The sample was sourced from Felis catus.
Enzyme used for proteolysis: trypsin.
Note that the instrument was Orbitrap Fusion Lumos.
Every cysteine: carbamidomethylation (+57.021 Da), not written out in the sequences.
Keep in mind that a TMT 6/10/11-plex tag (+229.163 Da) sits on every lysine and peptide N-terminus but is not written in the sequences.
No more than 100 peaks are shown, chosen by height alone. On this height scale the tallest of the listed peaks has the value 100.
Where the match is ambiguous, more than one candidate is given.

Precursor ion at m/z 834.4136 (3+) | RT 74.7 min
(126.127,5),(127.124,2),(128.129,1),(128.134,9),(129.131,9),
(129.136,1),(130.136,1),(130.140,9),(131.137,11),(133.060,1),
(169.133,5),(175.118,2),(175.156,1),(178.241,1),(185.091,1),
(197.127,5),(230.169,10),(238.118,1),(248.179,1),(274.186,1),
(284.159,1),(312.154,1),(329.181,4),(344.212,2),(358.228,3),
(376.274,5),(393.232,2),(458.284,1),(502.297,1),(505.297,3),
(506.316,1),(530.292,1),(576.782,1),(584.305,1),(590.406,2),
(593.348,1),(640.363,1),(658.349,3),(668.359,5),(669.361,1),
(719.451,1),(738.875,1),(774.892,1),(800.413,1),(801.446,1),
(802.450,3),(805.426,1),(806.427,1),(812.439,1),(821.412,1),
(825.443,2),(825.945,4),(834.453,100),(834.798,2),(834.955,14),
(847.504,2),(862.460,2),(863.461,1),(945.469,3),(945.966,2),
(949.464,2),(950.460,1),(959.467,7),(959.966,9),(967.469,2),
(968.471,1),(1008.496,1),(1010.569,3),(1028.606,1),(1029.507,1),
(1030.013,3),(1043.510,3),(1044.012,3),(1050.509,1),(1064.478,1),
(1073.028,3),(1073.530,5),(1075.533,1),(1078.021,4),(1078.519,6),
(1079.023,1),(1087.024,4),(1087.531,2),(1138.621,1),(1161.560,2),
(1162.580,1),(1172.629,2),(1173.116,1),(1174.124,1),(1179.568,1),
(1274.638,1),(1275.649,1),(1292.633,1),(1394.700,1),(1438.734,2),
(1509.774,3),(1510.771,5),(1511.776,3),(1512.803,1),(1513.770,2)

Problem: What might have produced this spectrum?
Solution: QFYPSDQGAPRPGTGEPASPVN
Posterior probability: 0.99

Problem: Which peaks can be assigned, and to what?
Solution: reporter ion at 131.137, tag ion at 230.169, reporter ion at 129.131, reporter ion at 128.134, reporter ion at 130.140, b16 2+ M+1 at 959.966, b16 2+ at 959.467, b19-H2O 2+ M+1 at 1078.519, b3 at 668.359, reporter ion at 126.127, b19 2+ at 1087.024, y3 at 329.181, b19-H2O 2+ at 1078.021, b2 at 505.297, b1 at 358.228, b18 2+ M+1 at 1044.012, b18 2+ at 1043.510, b6-H2O at 949.464, reporter ion at 127.124, b6 at 967.469, b19 2+ M+1 at 1087.531, b11 2+ at 738.875, reporter ion at 129.136, y1 at 133.060, a3 at 640.363, b6 M+1 at 968.471, b19-H2O 2+ M+2 at 1079.023, y3-NH3 at 312.154, b6-H2O M+1 at 950.460, int(SPV) at 284.159, b3 M+1 at 669.361, y6 at 584.305, reporter ion at 128.129, reporter ion at 130.136

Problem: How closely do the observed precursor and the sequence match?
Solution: Against the calculated m/z of 834.4135, the error is +0.2 ppm.

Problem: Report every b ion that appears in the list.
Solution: b1, b2, b3, b6, b11, b16, b18 and b19.

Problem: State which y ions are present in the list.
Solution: y1, y3 and y6.